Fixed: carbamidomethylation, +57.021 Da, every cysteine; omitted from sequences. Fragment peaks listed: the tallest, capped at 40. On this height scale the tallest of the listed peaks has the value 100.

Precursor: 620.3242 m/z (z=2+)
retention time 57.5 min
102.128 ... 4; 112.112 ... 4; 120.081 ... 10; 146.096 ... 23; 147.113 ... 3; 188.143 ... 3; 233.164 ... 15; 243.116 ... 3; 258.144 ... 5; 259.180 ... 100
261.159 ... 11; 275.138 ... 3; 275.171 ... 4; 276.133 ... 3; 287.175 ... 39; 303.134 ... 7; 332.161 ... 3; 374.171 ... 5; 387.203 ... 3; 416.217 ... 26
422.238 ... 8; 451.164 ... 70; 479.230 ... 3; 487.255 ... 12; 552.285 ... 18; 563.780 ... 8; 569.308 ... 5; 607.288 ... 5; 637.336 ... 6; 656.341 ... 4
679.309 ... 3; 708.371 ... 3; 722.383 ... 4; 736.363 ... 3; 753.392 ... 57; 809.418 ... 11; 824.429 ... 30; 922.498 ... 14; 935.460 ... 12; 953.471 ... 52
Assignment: (+26)-LFEAPSFFQK
Match probability: 0.65
Assignments:
a2	259.180
y6	753.392
y8	953.471
b2	287.175
y7	824.429
b3	416.217
y4-NH3	552.285
b4	487.255
y8-H2O	935.460
imm(F)	120.081
y3	422.238
internal-PSFFQ	607.288
y2-NH3	258.144
y4	569.308
a1	112.112
y5	656.341
y2	275.171
internal-PSF	332.161
internal-PSFF	479.230
y1	147.113
internal-FQ	276.133
y6-NH3	736.363

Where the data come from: Synthetic tryptic peptides representing human proteins were made in pools of about 1,000 peptides and measured by LC-MS/MS. Runs differ by peptide pool and by fragmentation method (HCD, CID, ETD, EThCD), to build a spectral library for deep-learning spectrum prediction. Instrument: Orbitrap Fusion ETD, HCD. The peptides are synthetic standards.